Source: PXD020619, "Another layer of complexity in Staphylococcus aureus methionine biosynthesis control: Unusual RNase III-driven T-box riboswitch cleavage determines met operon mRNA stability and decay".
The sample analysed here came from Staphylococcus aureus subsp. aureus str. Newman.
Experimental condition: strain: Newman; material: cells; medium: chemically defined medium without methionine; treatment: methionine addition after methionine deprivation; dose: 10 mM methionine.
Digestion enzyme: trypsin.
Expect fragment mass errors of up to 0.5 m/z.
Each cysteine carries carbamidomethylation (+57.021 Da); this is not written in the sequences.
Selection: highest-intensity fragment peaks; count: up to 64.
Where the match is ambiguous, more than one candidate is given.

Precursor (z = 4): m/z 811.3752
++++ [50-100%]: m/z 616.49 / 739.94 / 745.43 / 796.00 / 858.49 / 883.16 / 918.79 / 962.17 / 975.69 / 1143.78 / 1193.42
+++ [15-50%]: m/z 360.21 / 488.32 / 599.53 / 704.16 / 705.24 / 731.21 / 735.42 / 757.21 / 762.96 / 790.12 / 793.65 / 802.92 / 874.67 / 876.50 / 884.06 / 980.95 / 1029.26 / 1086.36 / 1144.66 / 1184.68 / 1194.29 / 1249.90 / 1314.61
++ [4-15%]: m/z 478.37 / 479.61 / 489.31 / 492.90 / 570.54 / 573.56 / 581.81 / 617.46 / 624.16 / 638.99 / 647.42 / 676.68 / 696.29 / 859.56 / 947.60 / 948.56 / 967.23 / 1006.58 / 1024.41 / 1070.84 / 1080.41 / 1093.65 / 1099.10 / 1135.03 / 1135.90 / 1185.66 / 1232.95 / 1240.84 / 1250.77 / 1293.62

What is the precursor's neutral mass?
3241.472 Da, which is the difference m/z − 1.00728 multiplied by 4.

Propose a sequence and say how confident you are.
NIHIPNGDADDMNAEASKYNDVLEQQGQR (very high, 99%)

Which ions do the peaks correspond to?
| m/z | ion |
|---|---|
| 360.21 | y3 |
| 488.32 | y4 |
| 616.49 | y5 |
| 745.43 | y6 |
| 858.49 | y7 |
| 883.16 | y15²⁺ |
| 918.79 | y16²⁺ |
| 975.69 | y17²⁺ |
| 478.37 | b4 |
| 581.81 | b11²⁺ |
| 1293.62 | b12 |
| 647.42 | b12²⁺ |
| 739.94 | b14²⁺ |
| 947.60 | b18²⁺ |
| 1029.26 | b19²⁺ |
| 1086.36 | b20²⁺ |
| 1143.78 | b21²⁺ |
| 762.96 | b21³⁺ |
| 1193.42 | b22²⁺ |
| 1249.90 | b23²⁺ |
| 876.50 | b24³⁺ |
| 962.17 | b26³⁺ |
| 980.95 | b27³⁺ |
| 489.31 | y4+i |
| 617.46 | y5+i |
| 859.56 | y7+i |

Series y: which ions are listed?
y3, y4, y5, y6, y7, y15, y16 and y17.

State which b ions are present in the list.
b4, b11, b12, b14, b18, b19, b20, b21, b22, b23, b24, b26 and b27.

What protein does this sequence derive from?
Glucosamine-6-phosphate deaminase (nagB, A6QEM2), residues 99 to 127.

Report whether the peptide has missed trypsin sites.
Cleavage did not occur after K18; the total is 1.